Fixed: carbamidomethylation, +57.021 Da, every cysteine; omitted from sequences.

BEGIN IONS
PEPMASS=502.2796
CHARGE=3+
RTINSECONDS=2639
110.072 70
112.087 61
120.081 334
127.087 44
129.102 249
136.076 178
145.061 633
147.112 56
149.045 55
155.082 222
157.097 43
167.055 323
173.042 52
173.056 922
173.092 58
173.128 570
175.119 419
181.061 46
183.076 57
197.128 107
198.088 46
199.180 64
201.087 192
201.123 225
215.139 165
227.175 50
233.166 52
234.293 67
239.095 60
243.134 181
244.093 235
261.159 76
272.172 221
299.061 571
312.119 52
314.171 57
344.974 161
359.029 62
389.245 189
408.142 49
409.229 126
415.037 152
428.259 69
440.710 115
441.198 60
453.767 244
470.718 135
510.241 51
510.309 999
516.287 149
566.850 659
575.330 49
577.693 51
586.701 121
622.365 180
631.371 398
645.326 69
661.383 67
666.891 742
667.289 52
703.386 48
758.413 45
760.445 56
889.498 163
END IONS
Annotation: 110.07: imm H | 112.09: imm R-NH3 | 145.06: a1 | 173.06: b1 | 173.09: AE-CO internal | 175.12: y1 | 183.08: AE-H2O internal | 199.18: IL-CO internal | 201.09: AE internal | 215.14: EI-CO internal | 227.18: IL internal | 243.13: EI internal | 244.09: b2 | 272.17: y2 | 314.17: AEI internal | 389.25: y6(2+) | 409.23: y3 | 453.77: y7(2+) | 510.31: y8(2+) | 566.85: y9(2+) | 622.37: y10-H2O(2+) | 631.37: y10(2+) | 661.38: y5-NH3 | 666.89: y11(2+) | 889.50: y7-NH3
Sequences that fit:
#1 [+43.0058]-EAEILEVLRHPR: 99%
Backbone bonds with an ion: 9 of 11
Species: Homo sapiens

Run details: Taxon: Homo sapiens. Experimental condition: material: lung tissue; clinical group: lung squamous cell carcinoma tumor; method: label-free LC-MS/MS, Q Exactive, basic reversed-phase fractionation; fraction: bRPLC fraction 08. Proteins were subjected to digestion with trypsin. Fragmentation: HCD.